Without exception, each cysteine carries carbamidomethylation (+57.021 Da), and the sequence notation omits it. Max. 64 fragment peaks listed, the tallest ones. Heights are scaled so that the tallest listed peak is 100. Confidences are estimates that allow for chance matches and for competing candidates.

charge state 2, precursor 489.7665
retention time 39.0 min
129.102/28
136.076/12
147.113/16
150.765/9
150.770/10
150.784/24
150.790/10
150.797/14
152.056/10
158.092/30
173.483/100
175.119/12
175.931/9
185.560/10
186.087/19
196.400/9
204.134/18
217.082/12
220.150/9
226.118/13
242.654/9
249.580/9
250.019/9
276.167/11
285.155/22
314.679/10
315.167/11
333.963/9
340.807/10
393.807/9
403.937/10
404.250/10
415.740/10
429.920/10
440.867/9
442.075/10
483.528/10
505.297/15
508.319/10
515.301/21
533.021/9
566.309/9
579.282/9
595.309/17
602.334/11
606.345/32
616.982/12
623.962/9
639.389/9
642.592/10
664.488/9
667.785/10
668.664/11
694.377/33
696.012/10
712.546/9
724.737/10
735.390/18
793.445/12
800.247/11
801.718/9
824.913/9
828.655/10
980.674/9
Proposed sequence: NAVVVYEGK
Certainty: 99%
Elemental formula: C44H71N11O14
Calculated monoisotopic mass: 977.5182 Da
Precursor mass error: +0.3 ppm
Matched intensity: 24%
Bonds covered: 5 of 8
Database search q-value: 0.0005
From protein: Translation initiation factor IF-2, chloroplastic (CHLRE_07g341850v5, A0A2K3DKN2)
Protein positions: 895-903
Taxon: Chlamydomonas reinhardtii
Order not shown by the fragments: N1-A2, V5-E7
Peaks accounted for: 147.113 = y(1) | 204.134 = y(2) | 595.309 = y(5) | 694.377 = y(6) | 793.445 = y(7) | 186.087 = b(2) | 285.155 = b(3) | 129.102 = y(1)-H2O | 315.167 = y(3)-H2O | 158.092 = a(2) | 136.076 = immonium Y

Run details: The sample was sourced from Chlamydomonas reinhardtii. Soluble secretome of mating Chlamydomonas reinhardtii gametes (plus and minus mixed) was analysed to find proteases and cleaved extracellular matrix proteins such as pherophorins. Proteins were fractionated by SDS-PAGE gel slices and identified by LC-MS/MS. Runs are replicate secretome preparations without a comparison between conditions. Sample conditions: material: soluble secretome of mating gametes; extract: SDS-PAGE gel slice, tryptic digest. Digested with trypsin. Instrument = Orbitrap Fusion; fragmentation = HCD.